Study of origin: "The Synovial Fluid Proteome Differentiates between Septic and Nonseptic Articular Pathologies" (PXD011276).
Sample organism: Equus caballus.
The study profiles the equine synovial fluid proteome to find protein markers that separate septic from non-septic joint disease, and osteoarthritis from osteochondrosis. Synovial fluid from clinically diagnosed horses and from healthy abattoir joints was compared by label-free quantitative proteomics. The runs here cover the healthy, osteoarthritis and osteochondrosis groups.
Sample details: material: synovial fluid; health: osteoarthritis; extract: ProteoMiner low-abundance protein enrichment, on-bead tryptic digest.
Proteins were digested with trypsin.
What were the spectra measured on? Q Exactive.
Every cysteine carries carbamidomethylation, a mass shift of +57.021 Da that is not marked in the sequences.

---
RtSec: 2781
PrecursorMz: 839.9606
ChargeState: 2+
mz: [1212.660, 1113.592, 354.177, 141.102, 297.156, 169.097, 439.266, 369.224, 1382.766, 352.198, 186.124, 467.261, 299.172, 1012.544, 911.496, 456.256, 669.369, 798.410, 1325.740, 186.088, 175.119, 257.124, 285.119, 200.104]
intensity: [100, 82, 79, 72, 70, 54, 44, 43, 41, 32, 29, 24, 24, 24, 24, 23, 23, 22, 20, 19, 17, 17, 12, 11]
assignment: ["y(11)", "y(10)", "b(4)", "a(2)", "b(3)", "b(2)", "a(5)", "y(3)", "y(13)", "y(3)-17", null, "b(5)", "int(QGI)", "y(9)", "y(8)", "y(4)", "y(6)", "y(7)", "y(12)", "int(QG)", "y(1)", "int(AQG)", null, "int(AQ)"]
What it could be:
* PAQGIVTTLENVSPPR, 0.99
Molecular formula: C73H123N21O24
Theoretical neutral mass: 1677.9050 Da
Explained intensity: 95%
Bond coverage: 12 of 15
Order taken from the database: P1-A2, N11-V12